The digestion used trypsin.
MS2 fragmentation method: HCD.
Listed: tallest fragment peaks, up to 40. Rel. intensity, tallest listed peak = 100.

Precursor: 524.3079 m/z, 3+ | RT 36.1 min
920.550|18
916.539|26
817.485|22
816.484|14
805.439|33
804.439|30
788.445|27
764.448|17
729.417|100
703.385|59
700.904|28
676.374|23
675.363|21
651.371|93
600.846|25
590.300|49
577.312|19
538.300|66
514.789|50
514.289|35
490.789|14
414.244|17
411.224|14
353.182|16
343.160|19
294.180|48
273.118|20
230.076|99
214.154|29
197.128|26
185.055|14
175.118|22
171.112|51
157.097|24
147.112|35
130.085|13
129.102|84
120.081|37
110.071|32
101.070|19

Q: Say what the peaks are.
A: 147.112 is y_1, 294.180 is y_2, 538.300 is y_4, 675.363 is y_5, 788.445 is y_6, 916.539 is y_7, 600.846 is y_10²⁺, 651.371 is y_11²⁺, 700.904 is y_12²⁺, 729.417 is y_13²⁺, 171.112 is b_2, 129.102 is y_1-H2O, 130.085 is y_1-NH3, 157.097 is internal-GV, 273.118 is internal-TGN, 110.071 is immonium H, 120.081 is immonium F

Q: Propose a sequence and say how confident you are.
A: LGVTGNIKIHPFFK
Chance of being right: 0.99

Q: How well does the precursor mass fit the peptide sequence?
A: m/z calculated: 524.3083. Resulting error: -0.8 ppm.

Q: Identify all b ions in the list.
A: b2.